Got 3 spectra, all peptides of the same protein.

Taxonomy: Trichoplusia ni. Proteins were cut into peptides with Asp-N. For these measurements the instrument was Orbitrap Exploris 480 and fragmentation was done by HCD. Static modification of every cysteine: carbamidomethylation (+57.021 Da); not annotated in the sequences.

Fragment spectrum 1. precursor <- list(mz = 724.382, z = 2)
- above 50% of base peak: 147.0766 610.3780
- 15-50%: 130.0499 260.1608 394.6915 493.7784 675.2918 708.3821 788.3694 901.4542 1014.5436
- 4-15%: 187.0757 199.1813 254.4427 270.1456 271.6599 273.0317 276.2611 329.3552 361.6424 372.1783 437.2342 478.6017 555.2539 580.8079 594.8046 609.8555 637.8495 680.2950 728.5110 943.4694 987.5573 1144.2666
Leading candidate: DDRCKILISSLQ
Reliability: 99%
Labelled peaks: y1-NH3 130.0499; y1 147.0766; y2 260.1608; b6^2 394.6915; b10^2 594.8046; b5 675.2918; b6 788.3694; b7 901.4542; b8 1014.5436

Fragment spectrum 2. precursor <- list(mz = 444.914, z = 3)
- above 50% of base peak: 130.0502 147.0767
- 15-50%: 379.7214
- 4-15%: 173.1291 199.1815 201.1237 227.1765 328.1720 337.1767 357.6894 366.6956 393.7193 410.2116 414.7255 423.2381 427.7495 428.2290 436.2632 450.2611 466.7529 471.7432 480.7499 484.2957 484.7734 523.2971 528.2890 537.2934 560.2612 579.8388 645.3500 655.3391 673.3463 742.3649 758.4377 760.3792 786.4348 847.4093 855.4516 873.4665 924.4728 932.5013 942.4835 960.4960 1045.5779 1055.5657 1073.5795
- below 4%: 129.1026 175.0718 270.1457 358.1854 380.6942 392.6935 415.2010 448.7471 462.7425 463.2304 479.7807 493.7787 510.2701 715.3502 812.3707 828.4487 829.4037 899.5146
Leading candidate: DRCKILISSLQ
Reliability: 99%
Labelled peaks: y1-NH3 130.0502; y1 147.0767; internal IS-CO 173.1291; internal SS 175.0718; internal IL-CO 199.1815; internal IS 201.1237; internal IL 227.1765; b5-H2O^2 328.1720; b5^2 337.1767; b6^2 393.7193; b7^2 450.2611; b8-H2O^2 484.7734; b8^2 493.7787; b9-H2O^2 528.2890; b9^2 537.2934; b4 560.2612; a5 645.3500; b5-H2O 655.3391; b5 673.3463; a6 758.4377; b6 786.4348; b7 899.5146; a9 1045.5779; b9-H2O 1055.5657; b9 1073.5795

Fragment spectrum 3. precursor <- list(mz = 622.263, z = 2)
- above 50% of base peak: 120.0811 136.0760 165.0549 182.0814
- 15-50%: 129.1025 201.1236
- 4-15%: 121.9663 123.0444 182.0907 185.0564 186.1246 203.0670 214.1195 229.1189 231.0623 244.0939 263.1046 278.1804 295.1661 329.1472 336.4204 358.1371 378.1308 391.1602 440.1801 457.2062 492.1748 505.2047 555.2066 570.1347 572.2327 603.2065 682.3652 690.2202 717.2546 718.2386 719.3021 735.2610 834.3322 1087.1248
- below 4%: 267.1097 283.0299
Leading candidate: DDFGGENVDLY
Reliability: 99%
Labelled peaks: imm(F) 120.0811; imm(Y) 136.0760; y1 182.0814; internal NV-CO 186.1246; internal DL-CO 201.1236; a2 203.0670; internal NV 214.1195; internal DL 229.1189; b2 231.0623; internal EN 244.0939; internal DF 263.1046; y2 295.1661; internal NVD 329.1472; internal GGEN 358.1371; b3 378.1308; internal FGGE 391.1602; b5 492.1748; b6-H2O 603.2065; b7-H2O 717.2546; b7-NH3 718.2386; b7 735.2610; b8 834.3322

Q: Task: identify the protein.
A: Cleavage and polyadenylation specificity factor subunit 6 (LOC113500207, A0A7E5W943).

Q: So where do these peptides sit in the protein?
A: DDFGGENVDLY (23-33), DDRCKILISSLQ (573-584), DRCKILISSLQ (574-584).

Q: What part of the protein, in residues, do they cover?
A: Coverage by residue: 23 of 745 (3%).